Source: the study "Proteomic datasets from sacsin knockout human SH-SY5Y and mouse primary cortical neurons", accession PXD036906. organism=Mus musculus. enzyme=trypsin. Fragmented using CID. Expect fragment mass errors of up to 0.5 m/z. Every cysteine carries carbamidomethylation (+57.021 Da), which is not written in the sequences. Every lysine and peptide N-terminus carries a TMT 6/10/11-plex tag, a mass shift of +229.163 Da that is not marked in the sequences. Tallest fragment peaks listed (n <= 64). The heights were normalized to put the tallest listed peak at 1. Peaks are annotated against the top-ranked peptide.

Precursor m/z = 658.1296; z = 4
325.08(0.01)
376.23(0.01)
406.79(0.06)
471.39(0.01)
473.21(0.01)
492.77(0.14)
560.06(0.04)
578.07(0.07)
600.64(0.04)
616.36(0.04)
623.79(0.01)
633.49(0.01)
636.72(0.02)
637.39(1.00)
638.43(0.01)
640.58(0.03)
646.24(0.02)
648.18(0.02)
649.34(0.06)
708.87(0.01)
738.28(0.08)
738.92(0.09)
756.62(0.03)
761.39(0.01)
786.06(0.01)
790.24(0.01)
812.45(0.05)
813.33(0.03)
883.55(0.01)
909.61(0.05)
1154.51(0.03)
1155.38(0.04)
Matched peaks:
y7++: 406.79
y11++: 578.07
b9++: 738.92
y12++: 756.62
y7+: 812.45
y7+ iso1: 813.33
b13++: 909.61
y11+: 1154.51
Match: YGVVLDEIKPSSAPELQAVR
Confidence: 90%
Could also be: -
PTMs: only the fixed ones | Chemical formula: C113[13C]8H199N27[15N]2O35 | Monoisotopic mass: 2628.4892 Da | Precursor mass error: +0.0 ppm | Intensity explained: 19% | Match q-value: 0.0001 | Organism: Mus musculus | Order not shown by the fragments: Y1-I8, P10-A13, P14-R20